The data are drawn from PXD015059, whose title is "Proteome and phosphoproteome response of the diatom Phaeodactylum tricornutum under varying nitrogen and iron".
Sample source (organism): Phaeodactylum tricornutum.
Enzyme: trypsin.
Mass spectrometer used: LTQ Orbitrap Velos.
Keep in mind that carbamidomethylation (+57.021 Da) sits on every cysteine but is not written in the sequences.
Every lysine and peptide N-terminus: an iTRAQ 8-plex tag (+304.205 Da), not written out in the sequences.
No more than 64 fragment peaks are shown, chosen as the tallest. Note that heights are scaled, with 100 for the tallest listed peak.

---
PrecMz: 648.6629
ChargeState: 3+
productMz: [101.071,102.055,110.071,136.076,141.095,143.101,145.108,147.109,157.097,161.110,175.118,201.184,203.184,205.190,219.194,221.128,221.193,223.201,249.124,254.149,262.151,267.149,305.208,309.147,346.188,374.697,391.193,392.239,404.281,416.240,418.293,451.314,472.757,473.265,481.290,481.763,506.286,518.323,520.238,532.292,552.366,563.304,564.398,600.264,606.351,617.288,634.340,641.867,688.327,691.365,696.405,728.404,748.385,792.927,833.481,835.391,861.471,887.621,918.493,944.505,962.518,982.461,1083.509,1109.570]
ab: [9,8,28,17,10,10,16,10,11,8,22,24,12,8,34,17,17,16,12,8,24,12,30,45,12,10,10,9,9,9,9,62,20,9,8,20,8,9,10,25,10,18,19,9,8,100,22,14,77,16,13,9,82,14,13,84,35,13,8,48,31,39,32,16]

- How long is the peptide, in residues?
  Residues: 16.

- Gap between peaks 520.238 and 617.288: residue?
  The gap amounts to 97.050; the matching residue is proline (P) at residue mass 97.053.

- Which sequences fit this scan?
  {"SNGAGGLTFFAPQ[+0.9840]ESR": "98%"}

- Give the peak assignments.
  E immonium at 102.06; y1 at 175.12; internal-TF-CO at 221.13; internal-TF at 249.12; y2 at 262.15; y5^2+ at 309.15; y3 at 391.19; b1 at 392.24; b2 at 506.29; y4 at 520.24; b3 at 563.30; y5-NH3 at 600.26; a4 at 606.35; y5 at 617.29; b4 at 634.34; y6 at 688.33; b5 at 691.37; b6 at 748.39; a7 at 833.48; y7 at 835.39; b7 at 861.47; b8-H2O at 944.51; b8 at 962.52; y8 at 982.46; y9 at 1083.51

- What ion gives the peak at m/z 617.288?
  m/z 617.288, ion y5, the last 5 residues (PQESR), charge 1+.

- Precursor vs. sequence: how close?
  Calculation gives m/z 648.6637, hence an error of -1.2 ppm.

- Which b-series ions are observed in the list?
  b1, b2, b3, b4, b5, b6, b7 and b8.

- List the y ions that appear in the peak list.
  y1, y2, y3, y4, y5, y6, y7, y8 and y9.